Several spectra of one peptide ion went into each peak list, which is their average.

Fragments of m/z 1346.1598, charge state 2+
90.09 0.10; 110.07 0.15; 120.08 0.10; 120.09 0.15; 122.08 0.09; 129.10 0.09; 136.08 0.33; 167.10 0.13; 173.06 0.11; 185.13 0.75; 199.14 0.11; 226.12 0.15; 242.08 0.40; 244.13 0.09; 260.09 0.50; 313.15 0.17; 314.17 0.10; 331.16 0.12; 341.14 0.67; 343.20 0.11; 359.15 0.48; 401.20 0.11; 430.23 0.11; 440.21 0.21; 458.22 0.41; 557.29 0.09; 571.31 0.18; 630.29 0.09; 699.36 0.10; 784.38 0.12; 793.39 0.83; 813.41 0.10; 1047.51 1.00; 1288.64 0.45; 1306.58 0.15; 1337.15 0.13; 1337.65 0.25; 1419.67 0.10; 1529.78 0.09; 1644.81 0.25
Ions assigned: 185.13 = y1; 314.17 = y2; 401.20 = y3; 571.31 = y5; 699.36 = y6; 813.41 = y7; 1047.51 = y9; 1306.58 = y12; 1419.67 = y13; 793.39 = y14++; 1288.64 = y24++; 173.06 = b2; 260.09 = b3; 359.15 = b4; 458.22 = b5; 557.29 = b6; 1529.78 = b15; 1644.81 = b16; 784.38 = y14-H2O++; 242.08 = b3-H2O; 341.14 = b4-H2O; 440.21 = b5-H2O; 331.16 = a4; 430.23 = a5; 1337.15 = p-H2O++; 1337.65 = p-NH3++; 199.14 = int VV; 226.12 = int GSV-H2O; 244.13 = int GSV; 343.20 = int GSVV; 136.08 = imm. Y
Best hit: DGSVVVLGYTDR(+10.01)IGSDAYNQGLSER(+10.01), 0.99
Chemical formula: C101[13C]12H179N25[15N]8O42
Bonds covered: 17 of 24
Protein: Outer membrane protein A (ompA, P0A910)
Protein positions: 252-276
Species: Escherichia coli
Order taken from the database: L7-D11, G14-S15, A17-Y18, G21-L22

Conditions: Sample origin: Escherichia coli. Frag. method: HCD.